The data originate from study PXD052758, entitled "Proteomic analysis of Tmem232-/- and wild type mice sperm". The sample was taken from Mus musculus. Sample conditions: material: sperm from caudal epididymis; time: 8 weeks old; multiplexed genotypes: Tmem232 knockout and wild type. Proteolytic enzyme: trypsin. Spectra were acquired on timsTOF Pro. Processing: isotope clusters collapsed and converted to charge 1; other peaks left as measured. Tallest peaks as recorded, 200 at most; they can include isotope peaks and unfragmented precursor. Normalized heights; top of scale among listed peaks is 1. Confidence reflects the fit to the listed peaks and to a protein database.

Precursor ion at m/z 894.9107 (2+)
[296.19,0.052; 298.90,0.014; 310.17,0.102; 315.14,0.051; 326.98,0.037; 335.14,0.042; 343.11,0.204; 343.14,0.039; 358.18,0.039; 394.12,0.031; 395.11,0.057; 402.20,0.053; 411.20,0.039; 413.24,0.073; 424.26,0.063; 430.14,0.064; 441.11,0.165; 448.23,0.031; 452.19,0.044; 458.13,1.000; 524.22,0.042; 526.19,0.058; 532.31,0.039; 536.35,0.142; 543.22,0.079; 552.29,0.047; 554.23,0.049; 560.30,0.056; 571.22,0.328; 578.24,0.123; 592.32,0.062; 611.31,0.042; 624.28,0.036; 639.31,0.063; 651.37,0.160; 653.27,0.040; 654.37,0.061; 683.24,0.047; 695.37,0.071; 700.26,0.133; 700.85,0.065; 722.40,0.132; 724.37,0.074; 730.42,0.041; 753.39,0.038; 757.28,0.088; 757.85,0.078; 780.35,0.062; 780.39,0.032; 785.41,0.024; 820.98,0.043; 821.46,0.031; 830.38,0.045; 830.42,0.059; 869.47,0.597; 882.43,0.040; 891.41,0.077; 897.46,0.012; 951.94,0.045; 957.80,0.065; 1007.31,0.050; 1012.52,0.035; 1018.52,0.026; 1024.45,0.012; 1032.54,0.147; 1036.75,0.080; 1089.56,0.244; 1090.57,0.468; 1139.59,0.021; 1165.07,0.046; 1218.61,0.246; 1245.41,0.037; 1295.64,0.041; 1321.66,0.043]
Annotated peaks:
ion	m/z
y2 +YK	310.17
y4 +LL	536.35
y5 +D	651.37
y7 +FA	869.47
y8 +Y	1032.54
y9 +G	1089.56
b3 +C[+57.0215]AQ[-17.0265]	343.11
b4 +D	458.13
b5 +L	571.22
b6 +E	700.26
b7 +G	757.28
b4-17	441.11
a4	430.14
a5	543.22
internal ADLL	413.24
Top candidate: C[+57.0215]AQ[-17.0265]DLEGYFADLLYK, favoured, 75%
Measured neutral mass: 1787.807 Da